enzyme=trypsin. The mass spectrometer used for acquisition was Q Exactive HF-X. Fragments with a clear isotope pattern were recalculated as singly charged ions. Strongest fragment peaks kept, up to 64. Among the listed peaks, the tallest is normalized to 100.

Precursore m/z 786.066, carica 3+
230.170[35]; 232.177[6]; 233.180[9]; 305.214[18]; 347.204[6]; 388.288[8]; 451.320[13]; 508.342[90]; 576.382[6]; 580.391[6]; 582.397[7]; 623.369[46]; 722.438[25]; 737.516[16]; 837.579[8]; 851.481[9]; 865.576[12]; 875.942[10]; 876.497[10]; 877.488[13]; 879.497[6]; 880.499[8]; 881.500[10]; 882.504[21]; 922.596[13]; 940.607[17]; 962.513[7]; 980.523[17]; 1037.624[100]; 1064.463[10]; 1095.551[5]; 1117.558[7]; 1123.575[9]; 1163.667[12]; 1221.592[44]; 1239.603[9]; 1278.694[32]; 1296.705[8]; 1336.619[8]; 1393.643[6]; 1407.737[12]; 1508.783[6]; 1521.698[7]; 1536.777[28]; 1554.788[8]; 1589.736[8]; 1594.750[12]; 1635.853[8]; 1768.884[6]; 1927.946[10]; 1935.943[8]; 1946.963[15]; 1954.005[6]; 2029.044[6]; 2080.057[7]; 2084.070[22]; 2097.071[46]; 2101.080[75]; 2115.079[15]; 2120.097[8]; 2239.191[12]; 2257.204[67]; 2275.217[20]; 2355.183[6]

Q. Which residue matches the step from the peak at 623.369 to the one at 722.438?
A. Gap of 99.069 observed, consistent with residue mass 99.068 for valine (V).

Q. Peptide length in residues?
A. The peptide has 14 residues.

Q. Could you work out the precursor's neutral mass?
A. A neutral mass of 2355.176 Da follows from (m/z − 1.00728) × 3.

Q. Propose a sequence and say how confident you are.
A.
1. [TMTpro]-K[TMTpro]GAGDGS[Phospho]DEEVDGK[TMTpro] 99%

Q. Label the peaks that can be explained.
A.
  451.32 y1 +K[TMTpro]
  508.34 y2 +G
  623.37 y3 +D
  722.44 y4 +V
  851.48 y5 +E
  980.52 y6 +E
  1095.55 y7 +D
  737.52 b1 +[TMTpro]-K[TMTpro]
  865.58 b3 +GA
  922.60 b4 +G
  1037.62 b5 +D
  962.51 y6-H2O
  1221.59 y9-H3PO4
  1336.62 y10-H3PO4
  1393.64 y11-H3PO4
  1521.70 y13-H3PO4
  1163.67 b7-H3PO4
  1278.69 b8-H3PO4
  1407.74 b9-H3PO4
  1536.78 b10-H3PO4
  1635.85 b11-H3PO4
  875.94 b12-H3PO4^2+
  837.58 a3
  305.21 intact tag

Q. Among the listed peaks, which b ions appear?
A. b1, b3, b4 and b5.